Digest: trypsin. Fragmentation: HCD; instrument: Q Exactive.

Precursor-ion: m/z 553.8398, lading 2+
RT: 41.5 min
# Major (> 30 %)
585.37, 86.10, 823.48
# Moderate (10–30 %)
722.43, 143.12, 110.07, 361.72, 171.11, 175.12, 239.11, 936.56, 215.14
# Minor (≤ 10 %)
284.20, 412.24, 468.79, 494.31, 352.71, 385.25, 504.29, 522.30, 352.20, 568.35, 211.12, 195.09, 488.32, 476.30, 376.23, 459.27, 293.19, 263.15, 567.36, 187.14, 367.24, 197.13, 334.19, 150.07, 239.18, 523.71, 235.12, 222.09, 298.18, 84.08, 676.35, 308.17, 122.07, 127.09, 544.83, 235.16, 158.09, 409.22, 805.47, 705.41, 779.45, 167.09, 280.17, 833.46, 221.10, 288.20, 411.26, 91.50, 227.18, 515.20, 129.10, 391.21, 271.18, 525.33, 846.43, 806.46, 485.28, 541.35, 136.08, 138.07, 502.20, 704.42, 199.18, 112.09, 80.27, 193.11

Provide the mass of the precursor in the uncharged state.
1105.665 Da, calculated as (m/z − 1.00728) × 2.

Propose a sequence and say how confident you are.
GIITHPTVLR
Estimated confidence: confident, 99%

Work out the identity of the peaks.
175.12 y1, 288.20 y2, 488.32 y4, 585.37 y5, 293.19 y5++, 722.43 y6, 361.72 y6++, 823.48 y7, 412.24 y7++, 936.56 y8, 468.79 y8++, 525.33 y9++, 171.11 b2, 284.20 b3, 385.25 b4, 522.30 b5, 158.09 y1-NH3, 271.18 y2-NH3, 567.36 y5-H2O, 568.35 y5-NH3, 704.42 y6-H2O, 705.41 y6-NH3, 352.71 y6-H2O++, 805.47 y7-H2O, 806.46 y7-NH3, 367.24 b4-H2O, 504.29 b5-H2O, 143.12 a2, 494.31 a5, 544.83 precursor-H2O++, 187.14 internal IT-CO, 197.13 internal IT-H2O, 199.18 internal II-CO, 211.12 internal TH-CO, 215.14 internal IT, 221.10 internal TH-H2O, 227.18 internal II, 235.12 internal HP, 239.11 internal TH, 280.17 internal PTV-H2O, 298.18 internal PTV, 334.19 internal ITH-H2O, 352.20 internal ITH, 411.26 internal PTVL, 86.10 imm L/I, 110.07 imm H, 112.09 imm R-NH3